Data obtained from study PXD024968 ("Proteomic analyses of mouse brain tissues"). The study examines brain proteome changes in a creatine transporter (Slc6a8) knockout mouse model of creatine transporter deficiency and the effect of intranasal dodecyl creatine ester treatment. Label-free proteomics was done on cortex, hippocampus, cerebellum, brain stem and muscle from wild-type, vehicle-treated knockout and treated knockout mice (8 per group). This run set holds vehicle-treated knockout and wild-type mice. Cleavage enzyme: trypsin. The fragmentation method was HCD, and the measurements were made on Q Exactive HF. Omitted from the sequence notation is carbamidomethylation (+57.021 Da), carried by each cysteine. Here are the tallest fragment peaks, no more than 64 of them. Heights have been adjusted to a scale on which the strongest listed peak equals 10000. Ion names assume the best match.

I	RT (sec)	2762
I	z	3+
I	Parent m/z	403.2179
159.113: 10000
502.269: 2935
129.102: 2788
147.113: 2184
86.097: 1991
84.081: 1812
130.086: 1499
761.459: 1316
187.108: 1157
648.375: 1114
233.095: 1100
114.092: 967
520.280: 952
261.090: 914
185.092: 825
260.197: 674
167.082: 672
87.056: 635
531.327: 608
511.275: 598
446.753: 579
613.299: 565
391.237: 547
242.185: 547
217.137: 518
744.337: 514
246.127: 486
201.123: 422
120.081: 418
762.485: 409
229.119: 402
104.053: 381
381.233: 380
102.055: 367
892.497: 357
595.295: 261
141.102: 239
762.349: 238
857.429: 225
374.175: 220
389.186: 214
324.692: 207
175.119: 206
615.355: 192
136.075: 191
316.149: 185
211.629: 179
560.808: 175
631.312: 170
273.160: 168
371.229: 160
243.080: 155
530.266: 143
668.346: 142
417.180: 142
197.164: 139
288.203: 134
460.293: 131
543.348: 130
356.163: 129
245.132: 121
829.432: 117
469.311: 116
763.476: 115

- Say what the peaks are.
  159.113 a2 | 502.269 y4-H2O | 129.102 y1-H2O | 147.113 y1 | 86.097 imm. L/I | 84.081 imm. K-NH3 | 130.086 y1-NH3 | 761.459 y6 | 187.108 b2 | 648.375 y5 | 233.095 internal-EM-CO | 520.280 y4 | 261.090 internal-EM | 260.197 y2 | 511.275 y8(2+) | 446.753 y7(2+) | 391.237 y3 | 242.185 y2-H2O | 217.137 internal-ML-CO | 201.123 internal-VE-CO | 229.119 internal-VE | 104.053 imm. M | 381.233 y6(2+) | 102.055 imm. E | 892.497 y7 | 374.175 internal-EML | 389.186 internal-KEM | 324.692 y5(2+) | 316.149 b3 | 560.808 y9(2+) | 371.229 internal-LKE | 243.080 internal-EM-H2O | 356.163 internal-EML-H2O | 245.132 internal-ML

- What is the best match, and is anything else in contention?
  * SVEMLKEMIK (confidence 99%)

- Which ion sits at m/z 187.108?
  The ion at m/z 187.108 is b2, corresponding to the first 2 residues (SV), charge 1+.